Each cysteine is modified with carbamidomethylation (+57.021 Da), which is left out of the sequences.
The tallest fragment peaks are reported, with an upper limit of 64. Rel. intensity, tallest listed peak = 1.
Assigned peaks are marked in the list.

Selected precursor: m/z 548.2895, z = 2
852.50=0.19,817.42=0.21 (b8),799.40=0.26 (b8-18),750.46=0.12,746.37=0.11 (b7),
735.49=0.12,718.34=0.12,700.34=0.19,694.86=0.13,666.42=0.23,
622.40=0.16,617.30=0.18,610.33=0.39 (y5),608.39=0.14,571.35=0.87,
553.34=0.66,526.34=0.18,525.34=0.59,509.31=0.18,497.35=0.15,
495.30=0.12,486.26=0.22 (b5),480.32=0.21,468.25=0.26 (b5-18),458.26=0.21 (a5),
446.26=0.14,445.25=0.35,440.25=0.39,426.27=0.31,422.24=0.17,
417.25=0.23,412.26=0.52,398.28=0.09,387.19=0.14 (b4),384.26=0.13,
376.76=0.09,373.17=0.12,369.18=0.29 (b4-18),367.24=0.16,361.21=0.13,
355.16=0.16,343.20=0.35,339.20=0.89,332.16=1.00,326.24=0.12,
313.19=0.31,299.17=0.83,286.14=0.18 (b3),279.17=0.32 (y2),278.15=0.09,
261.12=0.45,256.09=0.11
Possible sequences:
1. LGDTVPYALF, 99%
Mods: none
Calculated mass: 1094.5648 Da
Mass error: -0.3 ppm
Matched intensity: 18%
Backbone bonds with an ion: 5 of 9
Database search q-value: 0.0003
Protein match: Large ribosomal subunit assembly factor BipA (typA, Q1D6Z7)
Residues: 494-503
Species: Myxococcus xanthus
Neutral mass: 1094.564 Da

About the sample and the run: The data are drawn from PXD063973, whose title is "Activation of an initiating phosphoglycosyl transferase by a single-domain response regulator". Origin (species): Myxococcus xanthus DK 1622. Recorded for this sample: strain: DK1622 background; material: cells. Proteolytic enzyme: trypsin. MS/MS on Orbitrap Exploris 480, fragmentation by HCD.